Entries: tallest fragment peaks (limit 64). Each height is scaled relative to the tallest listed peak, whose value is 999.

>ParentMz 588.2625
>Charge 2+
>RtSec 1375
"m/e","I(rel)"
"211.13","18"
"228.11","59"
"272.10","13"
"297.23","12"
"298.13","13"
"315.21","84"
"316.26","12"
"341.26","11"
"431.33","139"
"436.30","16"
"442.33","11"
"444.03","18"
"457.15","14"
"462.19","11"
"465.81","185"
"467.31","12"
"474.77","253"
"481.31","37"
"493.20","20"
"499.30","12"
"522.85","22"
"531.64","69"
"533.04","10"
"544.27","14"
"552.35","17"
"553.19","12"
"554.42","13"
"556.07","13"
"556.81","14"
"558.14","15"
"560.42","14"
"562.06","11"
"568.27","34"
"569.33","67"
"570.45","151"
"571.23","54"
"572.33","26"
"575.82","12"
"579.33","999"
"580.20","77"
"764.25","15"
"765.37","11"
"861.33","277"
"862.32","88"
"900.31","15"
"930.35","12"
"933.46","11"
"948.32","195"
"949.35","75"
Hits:
1) INSPC[+71.0371]PGC[+57.0215]EK [75%]
Observed mass: 1174.510 Da
Labelled peaks:
228.11 → b2
315.21 → b3
431.33 → y7 2+
465.81 → y8-H2O 2+
474.77 → y8 2+
522.85 → y9-H2O 2+
531.64 → y9 2+
568.27 → b5-H2O
569.33 → b5-NH3
579.33 → precursor-H2O 2+
861.33 → y7
862.32 → y7 13C
948.32 → y8
949.35 → y8 13C

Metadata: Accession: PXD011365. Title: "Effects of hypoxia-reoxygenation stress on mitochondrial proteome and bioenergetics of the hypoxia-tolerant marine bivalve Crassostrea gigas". The sample was taken from Magallana gigas. Recorded for this sample: material: gill mitochondria; extract: phosphoprotein-enriched mitochondrial proteins. The digestion used trypsin. Precursors were fragmented using CID. Fragment tolerance: 0.5 m/z.